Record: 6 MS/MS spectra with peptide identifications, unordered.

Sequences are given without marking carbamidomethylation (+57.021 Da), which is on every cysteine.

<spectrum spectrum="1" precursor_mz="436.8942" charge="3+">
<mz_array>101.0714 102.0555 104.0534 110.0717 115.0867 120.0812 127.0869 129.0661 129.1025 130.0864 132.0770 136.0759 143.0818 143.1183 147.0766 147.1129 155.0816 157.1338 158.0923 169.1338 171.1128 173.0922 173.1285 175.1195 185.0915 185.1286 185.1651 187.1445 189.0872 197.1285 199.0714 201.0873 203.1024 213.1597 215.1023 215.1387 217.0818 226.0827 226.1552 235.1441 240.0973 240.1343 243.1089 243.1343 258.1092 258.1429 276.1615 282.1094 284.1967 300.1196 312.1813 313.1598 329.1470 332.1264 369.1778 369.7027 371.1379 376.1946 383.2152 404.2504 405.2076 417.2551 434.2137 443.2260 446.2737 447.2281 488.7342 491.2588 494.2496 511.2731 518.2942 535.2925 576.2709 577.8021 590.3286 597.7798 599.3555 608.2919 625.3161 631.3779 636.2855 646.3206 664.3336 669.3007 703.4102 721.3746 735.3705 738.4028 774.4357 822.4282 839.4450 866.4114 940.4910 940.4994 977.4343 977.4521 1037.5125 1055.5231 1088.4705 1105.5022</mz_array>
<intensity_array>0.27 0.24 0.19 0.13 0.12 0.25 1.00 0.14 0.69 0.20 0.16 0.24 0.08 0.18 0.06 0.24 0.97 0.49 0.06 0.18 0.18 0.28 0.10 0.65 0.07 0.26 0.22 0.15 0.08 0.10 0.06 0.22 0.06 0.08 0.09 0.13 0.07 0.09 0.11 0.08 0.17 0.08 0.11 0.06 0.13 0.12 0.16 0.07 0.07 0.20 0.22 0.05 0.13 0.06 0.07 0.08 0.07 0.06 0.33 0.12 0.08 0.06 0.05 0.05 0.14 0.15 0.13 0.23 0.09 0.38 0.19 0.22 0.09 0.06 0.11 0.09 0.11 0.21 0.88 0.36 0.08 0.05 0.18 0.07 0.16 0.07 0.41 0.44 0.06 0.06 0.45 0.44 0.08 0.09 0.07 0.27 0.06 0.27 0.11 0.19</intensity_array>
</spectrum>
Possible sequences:
  GPVDTTLNQAHR | confident
Backbone bonds with an ion: 10 of 11
Precursor neutral mass: 1307.661 Da
Identified fragments:
  101.0714 immonium Q
  110.0717 immonium H
  127.0869 a2+
  155.0816 b2+
  158.0923 y1-NH3+
  175.1195 y1+
  226.1552 a3+
  312.1813 y2+
  313.1598 y5++
  369.1778 b4+
  369.7027 y6++
  383.2152 y3+
  494.2496 y4-NH3+
  511.2731 y4+
  577.8021 y10++
  608.2919 y5-NH3+
  625.3161 y5+
  721.3746 y6-NH3+
  738.4028 y6+
  822.4282 y7-NH3+
  839.4450 y7+
  940.4994 y8+
  1037.5125 y9-H2O+
  1055.5231 y9+

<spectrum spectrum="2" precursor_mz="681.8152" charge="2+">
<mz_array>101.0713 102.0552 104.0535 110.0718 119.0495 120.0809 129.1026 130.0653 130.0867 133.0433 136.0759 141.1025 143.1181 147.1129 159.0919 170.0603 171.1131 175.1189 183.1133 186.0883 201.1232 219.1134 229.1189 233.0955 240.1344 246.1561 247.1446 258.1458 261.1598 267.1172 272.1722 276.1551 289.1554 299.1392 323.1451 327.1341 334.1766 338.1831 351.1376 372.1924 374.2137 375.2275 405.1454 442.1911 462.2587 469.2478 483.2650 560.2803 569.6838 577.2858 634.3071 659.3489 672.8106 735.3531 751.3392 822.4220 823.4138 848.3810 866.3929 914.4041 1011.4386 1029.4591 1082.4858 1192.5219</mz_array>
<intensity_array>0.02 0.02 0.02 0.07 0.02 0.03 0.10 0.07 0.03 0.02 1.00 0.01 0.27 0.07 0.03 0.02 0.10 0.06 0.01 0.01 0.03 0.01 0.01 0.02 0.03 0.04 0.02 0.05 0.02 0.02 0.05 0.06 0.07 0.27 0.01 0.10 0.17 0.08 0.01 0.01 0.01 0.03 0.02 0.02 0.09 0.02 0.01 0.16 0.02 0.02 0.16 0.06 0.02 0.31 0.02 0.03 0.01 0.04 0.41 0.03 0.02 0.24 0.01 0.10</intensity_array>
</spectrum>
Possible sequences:
  GIYYMTGDSVEK | confident
Backbone bonds with an ion: 10 of 11
Precursor neutral mass: 1361.616 Da
Identified fragments:
  102.0552 immonium E
  104.0535 immonium M
  129.1026 y1-H2O+
  130.0867 y1-NH3+
  136.0759 immonium Y
  143.1181 a2+
  147.1129 y1+
  171.1131 b2+
  201.1232 VE-CO internal
  229.1189 VE internal
  233.0955 MT internal
  258.1458 y2-H2O+
  276.1551 y2+
  299.1392 YY-CO internal
  327.1341 YY internal
  334.1766 b3+
  375.2275 y3+
  405.1454 MTGD internal
  462.2587 y4+
  577.2858 y5+
  634.3071 y6+
  672.8106 p-H2O++
  735.3531 y7+
  848.3810 y8-H2O+
  866.3929 y8+
  1011.4386 y9-H2O+
  1029.4591 y9+
  1192.5219 y10+

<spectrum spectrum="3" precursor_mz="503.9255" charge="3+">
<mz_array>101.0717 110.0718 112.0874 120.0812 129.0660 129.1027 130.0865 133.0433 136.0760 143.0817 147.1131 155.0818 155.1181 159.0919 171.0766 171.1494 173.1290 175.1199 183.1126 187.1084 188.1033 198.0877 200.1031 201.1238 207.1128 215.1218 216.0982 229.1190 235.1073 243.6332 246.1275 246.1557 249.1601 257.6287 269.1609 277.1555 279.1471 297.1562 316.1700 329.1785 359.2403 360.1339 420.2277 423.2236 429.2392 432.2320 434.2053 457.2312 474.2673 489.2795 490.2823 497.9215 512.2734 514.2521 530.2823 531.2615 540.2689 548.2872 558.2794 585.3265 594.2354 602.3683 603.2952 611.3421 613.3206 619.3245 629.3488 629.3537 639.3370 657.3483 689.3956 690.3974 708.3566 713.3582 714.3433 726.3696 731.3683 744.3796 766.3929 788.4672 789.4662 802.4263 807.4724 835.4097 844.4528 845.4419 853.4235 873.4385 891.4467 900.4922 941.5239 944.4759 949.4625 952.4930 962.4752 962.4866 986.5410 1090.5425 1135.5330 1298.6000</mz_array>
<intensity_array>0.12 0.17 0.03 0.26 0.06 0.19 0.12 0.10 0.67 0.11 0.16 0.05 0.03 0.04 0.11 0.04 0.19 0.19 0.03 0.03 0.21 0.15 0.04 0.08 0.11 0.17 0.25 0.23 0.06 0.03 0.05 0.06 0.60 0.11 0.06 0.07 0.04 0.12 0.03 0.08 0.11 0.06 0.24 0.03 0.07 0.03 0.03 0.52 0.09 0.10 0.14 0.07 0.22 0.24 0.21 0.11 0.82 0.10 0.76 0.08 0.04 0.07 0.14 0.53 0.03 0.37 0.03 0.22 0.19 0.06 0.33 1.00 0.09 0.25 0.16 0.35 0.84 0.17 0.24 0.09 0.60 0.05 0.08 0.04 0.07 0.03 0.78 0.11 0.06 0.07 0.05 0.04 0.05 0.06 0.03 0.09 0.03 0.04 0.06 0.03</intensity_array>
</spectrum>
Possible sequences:
  RYHTVSFAQCIK | confident
Backbone bonds with an ion: 8 of 11
Precursor neutral mass: 1508.755 Da
Identified fragments:
  101.0717 immonium Q
  110.0718 immonium H
  112.0874 immonium R-NH3
  120.0812 immonium F
  129.1027 y1-H2O+
  130.0865 y1-NH3+
  133.0433 immonium C(cam)
  136.0760 immonium Y
  147.1131 y1+
  173.1290 TV-CO internal
  183.1126 TV-H2O internal
  187.1084 VS internal
  200.1031 AQ internal
  201.1238 TV internal
  207.1128 SF-CO internal
  229.1190 b3++
  235.1073 SF internal
  329.1785 b5++
  360.1339 AQC internal
  420.2277 y3+
  429.2392 a3+
  434.2053 SFAQ internal
  457.2312 b3+
  497.9215 p-H2O+++
  530.2823 a4+
  531.2615 y4-NH3+
  540.2689 b4-H2O+
  548.2872 y4+
  558.2794 b4+
  619.3245 y5+
  629.3537 a5+
  639.3370 b5-H2O+
  657.3483 b5+
  726.3696 b6-H2O+
  744.3796 b6+
  766.3929 y6+
  835.4097 y7-H2O+
  853.4235 y7+
  873.4385 b7-H2O+
  891.4467 b7+
  944.4759 b8-H2O+
  952.4930 y8+
  962.4866 b8+
  1090.5425 b9+

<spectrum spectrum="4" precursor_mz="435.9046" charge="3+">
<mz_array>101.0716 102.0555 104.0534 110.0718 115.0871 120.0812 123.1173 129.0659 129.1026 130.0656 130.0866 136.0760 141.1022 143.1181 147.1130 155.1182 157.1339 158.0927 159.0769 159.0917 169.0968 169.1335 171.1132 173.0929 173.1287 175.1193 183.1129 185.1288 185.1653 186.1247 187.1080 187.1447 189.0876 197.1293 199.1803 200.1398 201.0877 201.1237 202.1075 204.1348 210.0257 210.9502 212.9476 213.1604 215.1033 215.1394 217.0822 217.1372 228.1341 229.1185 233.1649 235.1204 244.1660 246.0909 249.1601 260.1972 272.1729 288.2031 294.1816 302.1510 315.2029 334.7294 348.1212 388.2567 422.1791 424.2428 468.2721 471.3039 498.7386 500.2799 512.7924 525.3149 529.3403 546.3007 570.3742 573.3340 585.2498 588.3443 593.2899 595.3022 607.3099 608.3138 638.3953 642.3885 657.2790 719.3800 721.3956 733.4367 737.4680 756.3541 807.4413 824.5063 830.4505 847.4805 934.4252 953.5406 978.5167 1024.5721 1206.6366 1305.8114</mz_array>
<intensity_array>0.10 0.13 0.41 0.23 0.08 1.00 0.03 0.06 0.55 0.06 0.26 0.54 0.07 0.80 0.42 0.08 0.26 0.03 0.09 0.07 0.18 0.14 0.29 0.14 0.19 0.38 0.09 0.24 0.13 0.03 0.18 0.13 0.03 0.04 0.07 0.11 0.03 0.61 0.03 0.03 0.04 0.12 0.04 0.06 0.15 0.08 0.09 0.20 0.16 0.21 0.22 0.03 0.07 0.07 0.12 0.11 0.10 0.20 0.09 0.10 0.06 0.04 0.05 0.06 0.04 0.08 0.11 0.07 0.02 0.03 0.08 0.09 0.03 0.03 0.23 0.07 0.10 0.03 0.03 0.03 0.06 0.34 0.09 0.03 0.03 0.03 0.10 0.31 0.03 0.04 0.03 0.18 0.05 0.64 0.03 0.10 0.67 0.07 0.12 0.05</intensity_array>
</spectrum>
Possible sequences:
  VDIMNYVRPAK | confident
Backbone bonds with an ion: 9 of 10
Precursor neutral mass: 1304.692 Da
Identified fragments:
  104.0534 immonium M
  129.1026 y1-H2O+
  130.0866 y1-NH3+
  136.0760 immonium Y
  147.1130 y1+
  187.1080 a2+
  200.1398 y2-H2O+
  201.1237 y2-NH3+
  215.1033 b2+
  315.2029 y3+
  424.2428 y7++
  471.3039 y4+
  546.3007 y9++
  570.3742 y5+
  595.3022 y10-NH3++
  733.4367 y6+
  830.4505 y7-NH3+
  847.4805 y7+
  978.5167 y8+
  1206.6366 y10+

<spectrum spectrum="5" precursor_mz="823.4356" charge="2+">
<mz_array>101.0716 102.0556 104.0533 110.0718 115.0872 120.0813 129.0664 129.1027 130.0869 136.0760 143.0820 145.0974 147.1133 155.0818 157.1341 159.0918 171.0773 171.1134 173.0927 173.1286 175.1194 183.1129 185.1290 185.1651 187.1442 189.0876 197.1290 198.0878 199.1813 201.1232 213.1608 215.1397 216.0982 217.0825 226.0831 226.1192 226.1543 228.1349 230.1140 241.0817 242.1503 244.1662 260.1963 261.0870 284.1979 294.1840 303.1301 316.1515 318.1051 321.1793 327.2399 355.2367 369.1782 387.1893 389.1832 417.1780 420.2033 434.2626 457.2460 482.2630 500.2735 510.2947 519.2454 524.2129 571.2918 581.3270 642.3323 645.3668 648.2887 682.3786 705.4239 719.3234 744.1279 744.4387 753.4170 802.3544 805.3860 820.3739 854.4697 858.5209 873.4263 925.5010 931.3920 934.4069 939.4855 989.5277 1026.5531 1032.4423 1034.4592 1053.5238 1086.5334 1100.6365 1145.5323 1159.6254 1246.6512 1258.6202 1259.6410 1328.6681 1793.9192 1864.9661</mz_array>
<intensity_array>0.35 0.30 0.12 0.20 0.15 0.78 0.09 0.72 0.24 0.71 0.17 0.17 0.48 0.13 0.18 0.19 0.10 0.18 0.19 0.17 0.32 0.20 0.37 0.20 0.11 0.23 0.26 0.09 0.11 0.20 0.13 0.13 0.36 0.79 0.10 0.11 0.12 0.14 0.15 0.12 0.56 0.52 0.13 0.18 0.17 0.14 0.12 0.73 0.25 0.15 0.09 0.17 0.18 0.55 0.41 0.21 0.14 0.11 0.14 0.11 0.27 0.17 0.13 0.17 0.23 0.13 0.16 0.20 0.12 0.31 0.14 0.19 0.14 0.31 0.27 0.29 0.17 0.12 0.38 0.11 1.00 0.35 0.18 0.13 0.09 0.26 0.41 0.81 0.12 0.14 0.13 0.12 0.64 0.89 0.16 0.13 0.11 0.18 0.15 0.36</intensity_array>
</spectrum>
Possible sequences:
  IATNSPDELSALLSSK | fairly confident
Backbone bonds with an ion: 7 of 15
Precursor neutral mass: 1644.857 Da
Identified fragments:
  102.0556 immonium E
  129.1027 y1-H2O+
  130.0869 y1-NH3+
  147.1133 y1+
  157.1341 a2+
  185.1290 b2+
  321.1793 y3+
  434.2626 y4+
  705.4239 y7+
  1159.6254 y11+
  1246.6512 y12+

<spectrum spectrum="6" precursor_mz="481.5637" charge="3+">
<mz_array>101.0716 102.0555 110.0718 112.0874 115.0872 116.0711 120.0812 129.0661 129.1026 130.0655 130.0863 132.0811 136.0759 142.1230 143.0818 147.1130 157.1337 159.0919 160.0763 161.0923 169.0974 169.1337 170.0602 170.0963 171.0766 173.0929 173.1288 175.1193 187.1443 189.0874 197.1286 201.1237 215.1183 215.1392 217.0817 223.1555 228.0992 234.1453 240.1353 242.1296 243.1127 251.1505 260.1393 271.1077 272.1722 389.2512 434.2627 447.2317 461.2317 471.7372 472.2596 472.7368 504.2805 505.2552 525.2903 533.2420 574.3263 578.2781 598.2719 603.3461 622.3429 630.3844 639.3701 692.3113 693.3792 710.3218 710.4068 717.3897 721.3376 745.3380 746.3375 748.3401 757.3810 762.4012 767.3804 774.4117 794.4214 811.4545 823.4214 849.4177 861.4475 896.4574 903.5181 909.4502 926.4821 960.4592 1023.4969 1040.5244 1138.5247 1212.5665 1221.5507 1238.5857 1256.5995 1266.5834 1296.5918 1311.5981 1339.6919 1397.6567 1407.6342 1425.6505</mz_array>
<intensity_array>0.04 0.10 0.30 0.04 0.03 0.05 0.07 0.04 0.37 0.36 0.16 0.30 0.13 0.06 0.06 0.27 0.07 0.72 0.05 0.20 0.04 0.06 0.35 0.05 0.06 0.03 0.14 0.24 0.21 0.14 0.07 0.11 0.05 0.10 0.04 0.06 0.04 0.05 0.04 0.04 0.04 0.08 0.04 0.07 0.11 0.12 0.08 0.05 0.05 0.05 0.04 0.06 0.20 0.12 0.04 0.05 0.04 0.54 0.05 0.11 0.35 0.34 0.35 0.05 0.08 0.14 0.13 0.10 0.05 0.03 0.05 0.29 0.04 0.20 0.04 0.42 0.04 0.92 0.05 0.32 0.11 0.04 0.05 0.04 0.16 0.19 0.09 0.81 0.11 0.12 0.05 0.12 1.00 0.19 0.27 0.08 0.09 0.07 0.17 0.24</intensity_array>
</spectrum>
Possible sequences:
  WTDNDTAPNRPR | confident
Backbone bonds with an ion: 9 of 11
Precursor neutral mass: 1441.669 Da
Identified fragments:
  112.0874 immonium R-NH3
  159.0919 immonium W
  175.1193 y1+
  260.1393 a2+
  272.1722 y2+
  525.2903 y4-NH3+
  578.2781 y10++
  622.3429 y5-NH3+
  639.3701 y5+
  693.3792 y6-NH3+
  710.4068 y6+
  794.4214 y7-NH3+
  811.4545 y7+
  909.4502 y8-NH3+
  926.4821 y8+
  1023.4969 y9-NH3+
  1040.5244 y9+
  1138.5247 y10-NH3+
  1238.5857 y11-H2O+
  1256.5995 y11+

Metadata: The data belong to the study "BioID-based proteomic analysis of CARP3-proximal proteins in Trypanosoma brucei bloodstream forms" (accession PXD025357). Taxon: Trypanosoma brucei. Protease for the digest: trypsin. Measured on Q Exactive. Charge deconvolution was applied to those fragments whose charge was readable.